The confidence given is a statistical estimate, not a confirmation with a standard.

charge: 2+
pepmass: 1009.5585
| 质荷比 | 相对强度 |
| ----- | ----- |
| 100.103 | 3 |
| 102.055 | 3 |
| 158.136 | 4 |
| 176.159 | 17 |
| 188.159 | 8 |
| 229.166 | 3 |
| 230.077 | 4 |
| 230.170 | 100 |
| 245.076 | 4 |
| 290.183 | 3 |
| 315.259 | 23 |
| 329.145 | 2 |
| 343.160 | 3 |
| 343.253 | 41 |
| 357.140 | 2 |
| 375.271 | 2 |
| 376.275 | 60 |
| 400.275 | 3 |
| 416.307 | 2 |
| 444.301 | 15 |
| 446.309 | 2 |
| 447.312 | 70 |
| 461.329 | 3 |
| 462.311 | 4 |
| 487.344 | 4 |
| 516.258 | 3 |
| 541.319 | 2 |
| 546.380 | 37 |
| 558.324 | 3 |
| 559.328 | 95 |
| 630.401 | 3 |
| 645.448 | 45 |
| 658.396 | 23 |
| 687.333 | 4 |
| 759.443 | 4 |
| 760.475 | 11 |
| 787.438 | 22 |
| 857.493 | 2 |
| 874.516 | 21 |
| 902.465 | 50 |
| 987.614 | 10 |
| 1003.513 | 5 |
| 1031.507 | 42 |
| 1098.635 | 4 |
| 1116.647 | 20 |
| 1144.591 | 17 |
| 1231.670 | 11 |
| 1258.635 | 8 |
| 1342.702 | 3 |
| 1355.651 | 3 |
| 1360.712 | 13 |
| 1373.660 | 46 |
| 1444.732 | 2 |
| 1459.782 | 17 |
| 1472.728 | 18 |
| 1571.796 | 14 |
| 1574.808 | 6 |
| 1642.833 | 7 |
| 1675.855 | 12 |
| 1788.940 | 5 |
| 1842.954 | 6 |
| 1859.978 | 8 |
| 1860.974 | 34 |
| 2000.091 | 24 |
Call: [TMT6plex]-LTDVEDEINDVVAK[TMT6plex]
Probability correct: 99%
Modifications: a TMT 6/10/11-plex tag on the N-terminus and a TMT 6/10/11-plex tag on K14
Calculated mass: 2017.0985 Da
Precursor mass error: +2.0 ppm
From protein: RNA polymerase II subunit A C-terminal domain phosphatase SSU72 (NEMVEDRAFT_v1g208854, A7S9J1)
Taxon: Nematostella vectensis
Neutral mass: 2017.102 Da
Marked peaks: 102.055 (immonium E); 230.077 (int ND); 230.170 (cleaved tag); 245.076 (int ED); 315.259 (a1); 329.145 (int NDV); 343.160 (int IND); 343.253 (b1); 376.275 (y1); 416.307 (a2); 444.301 (b2); 447.312 (y2); 541.319 (b3-H2O); 546.380 (y3); 559.328 (b3); 630.401 (a4); 645.448 (y4); 658.396 (b4); 759.443 (a5); 760.475 (y5); 787.438 (b5); 857.493 (y6-NH3); 874.516 (y6); 902.465 (b6); 1003.513 (a7); 1031.507 (b7); 1098.635 (y8-H2O); 1116.647 (y8); 1144.591 (b8); 1231.670 (y9); 1258.635 (b9); 1342.702 (y10-H2O); 1355.651 (b10-H2O); 1360.712 (y10); 1373.660 (b10); 1444.732 (a11); 1459.782 (y11); 1472.728 (b11); 1571.796 (b12); 1574.808 (y12); 1642.833 (b13); 1675.855 (y13)

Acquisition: Species of origin: Nematostella vectensis. Protease for the digest: trypsin. Analysis was carried out on Q Exactive.